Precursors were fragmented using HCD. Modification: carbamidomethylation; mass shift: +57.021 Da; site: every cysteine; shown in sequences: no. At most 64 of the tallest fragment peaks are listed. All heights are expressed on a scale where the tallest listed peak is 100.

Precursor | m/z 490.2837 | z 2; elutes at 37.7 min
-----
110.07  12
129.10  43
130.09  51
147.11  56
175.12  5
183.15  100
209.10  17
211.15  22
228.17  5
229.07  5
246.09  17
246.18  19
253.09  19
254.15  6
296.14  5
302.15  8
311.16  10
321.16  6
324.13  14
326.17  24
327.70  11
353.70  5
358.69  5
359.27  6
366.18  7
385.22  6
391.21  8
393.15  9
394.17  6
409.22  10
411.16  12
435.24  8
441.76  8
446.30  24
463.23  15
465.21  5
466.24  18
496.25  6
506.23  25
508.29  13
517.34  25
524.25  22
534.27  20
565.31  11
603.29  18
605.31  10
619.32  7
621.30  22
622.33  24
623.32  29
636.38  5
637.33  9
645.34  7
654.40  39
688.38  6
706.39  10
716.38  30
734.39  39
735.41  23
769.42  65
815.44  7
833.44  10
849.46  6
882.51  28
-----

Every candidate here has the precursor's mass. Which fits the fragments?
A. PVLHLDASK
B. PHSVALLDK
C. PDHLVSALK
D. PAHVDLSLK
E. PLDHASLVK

Option E. Matching the b and y ions to the spectrum gives 4 for A, 4 for B, 6 for C, 4 for D and 18 for E.

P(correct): 99%
Fragment annotation:
y1	147.11
y2	246.18
y3	359.27
y4	446.30
y5	517.34
y6	654.40
y6++	327.70
y7	769.42
y7++	385.22
y8	882.51
y8++	441.76
b2	211.15
b3	326.17
b4	463.23
b5	534.27
b6	621.30
b6++	311.16
b7	734.39
y1-H2O	129.10
y1-NH3	130.09
y2-H2O	228.17
y6-H2O	636.38
b6-H2O	603.29
b6-H2O++	302.15
b7-H2O	716.38
b7-H2O++	358.69
b8-H2O	815.44
a2	183.15
a4	435.24
a7	706.39
int HA	209.10
int DH	253.09
int HAS	296.14
int DHA	324.13
int LDH	366.18
int HASL	409.22
int DHAS	411.16
imm. H	110.07